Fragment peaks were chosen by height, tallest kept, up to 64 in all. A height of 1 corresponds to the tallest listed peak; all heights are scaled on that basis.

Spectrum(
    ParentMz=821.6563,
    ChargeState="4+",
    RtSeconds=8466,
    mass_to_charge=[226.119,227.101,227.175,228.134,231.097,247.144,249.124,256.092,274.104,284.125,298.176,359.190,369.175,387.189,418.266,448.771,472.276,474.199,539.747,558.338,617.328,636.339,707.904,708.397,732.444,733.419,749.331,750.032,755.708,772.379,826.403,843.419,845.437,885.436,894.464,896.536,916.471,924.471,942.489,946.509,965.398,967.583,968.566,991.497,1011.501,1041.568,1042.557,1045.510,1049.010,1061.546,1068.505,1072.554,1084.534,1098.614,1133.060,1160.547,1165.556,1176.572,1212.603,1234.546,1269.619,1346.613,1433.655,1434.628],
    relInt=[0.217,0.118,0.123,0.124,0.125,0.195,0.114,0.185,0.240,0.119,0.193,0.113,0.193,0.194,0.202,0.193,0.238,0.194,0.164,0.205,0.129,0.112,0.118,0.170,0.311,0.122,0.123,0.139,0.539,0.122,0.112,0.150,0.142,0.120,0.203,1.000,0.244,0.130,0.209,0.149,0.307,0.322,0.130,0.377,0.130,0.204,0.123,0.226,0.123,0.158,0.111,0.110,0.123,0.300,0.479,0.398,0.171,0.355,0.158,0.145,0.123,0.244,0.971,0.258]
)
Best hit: ADSLFVLDGTPAN[Deamidated]GHTTEEIEAALREEIQR - highly likely
Modified residues: deamidation on N13 | Elemental formula: C140H223N39O52 | Theoretical neutral mass: 3282.6004 Da | Backbone bonds with an ion: 9 of 29 | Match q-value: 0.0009 | Source protein: Peptidase M16-like protein (Zn-dependent peptidase) (Rmet_0282, Q1LRQ8) | Species: Cupriavidus metallidurans
What each peak is: 256.092 b3-H2O | 274.104 b3 | 284.125 PAN[Deamidated] internal | 359.190 a4 | 369.175 b4-H2O | 387.189 b4 | 472.276 y7++ | 755.708 y20+++ | 843.419 b8-H2O | 894.464 y15++ | 991.497 y17++ | 1049.010 y18++ | 1084.534 y19++ | 1133.060 y20++ | 1269.619 y23++

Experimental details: Sample from Cupriavidus metallidurans CH34. Recorded for this sample: medium: Tris-buffered mineral salt medium with sodium gluconate. Cleaved with trypsin. Which instrument and fragmentation? Orbitrap Exploris 480 and HCD.